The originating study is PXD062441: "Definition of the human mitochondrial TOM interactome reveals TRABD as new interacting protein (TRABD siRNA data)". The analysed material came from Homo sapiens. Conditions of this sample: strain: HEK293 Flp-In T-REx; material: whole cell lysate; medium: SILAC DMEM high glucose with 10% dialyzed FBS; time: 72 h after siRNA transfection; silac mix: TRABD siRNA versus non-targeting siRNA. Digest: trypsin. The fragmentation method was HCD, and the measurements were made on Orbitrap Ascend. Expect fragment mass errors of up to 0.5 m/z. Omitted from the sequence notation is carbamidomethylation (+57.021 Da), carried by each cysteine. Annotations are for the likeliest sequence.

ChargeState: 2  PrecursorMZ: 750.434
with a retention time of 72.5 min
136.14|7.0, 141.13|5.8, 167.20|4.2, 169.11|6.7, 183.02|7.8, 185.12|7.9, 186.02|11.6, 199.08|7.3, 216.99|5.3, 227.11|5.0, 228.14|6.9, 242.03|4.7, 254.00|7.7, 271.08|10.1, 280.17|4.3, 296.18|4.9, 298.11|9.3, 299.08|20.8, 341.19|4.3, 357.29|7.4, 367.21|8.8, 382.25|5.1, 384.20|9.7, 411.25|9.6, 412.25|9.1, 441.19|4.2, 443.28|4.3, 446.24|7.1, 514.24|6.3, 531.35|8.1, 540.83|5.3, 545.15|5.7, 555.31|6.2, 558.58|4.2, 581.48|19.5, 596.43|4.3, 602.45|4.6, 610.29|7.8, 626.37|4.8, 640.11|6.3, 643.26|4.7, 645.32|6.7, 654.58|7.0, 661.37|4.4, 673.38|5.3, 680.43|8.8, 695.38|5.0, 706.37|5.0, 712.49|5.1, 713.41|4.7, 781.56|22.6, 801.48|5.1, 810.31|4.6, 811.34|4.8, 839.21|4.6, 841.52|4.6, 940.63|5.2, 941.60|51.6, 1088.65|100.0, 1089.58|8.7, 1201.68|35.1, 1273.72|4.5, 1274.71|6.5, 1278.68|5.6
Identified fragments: 167.20 [y1-H2O], 185.12 [y1], 186.02 [b3], 271.08 [a4], 280.17 [y2-H2O], 298.11 [y2], 299.08 [b4], 384.20 [a5], 411.25 [y3], 412.25 [b5], 531.35 [a6], 581.48 [y5], 680.43 [y6], 781.56 [y7], 941.60 [y8], 1088.65 [y9], 1089.58 [b11], 1201.68 [y10]
Proposed sequence: GGALLFCTVGILLR(+10)
Match confidence: near certain
Modified residues: a heavy SILAC label on R14
Formula: C62[13C]6H116N14[15N]4O17S
Monoisotopic mass: 1498.8569 Da
Backbone bonds with an ion: 10 of 13
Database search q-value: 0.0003
Source protein: ATP-dependent RNA helicase DHX30 (DHX30, Q7L2E3)
Taxon: Homo sapiens
Neutral mass: 1498.853 Da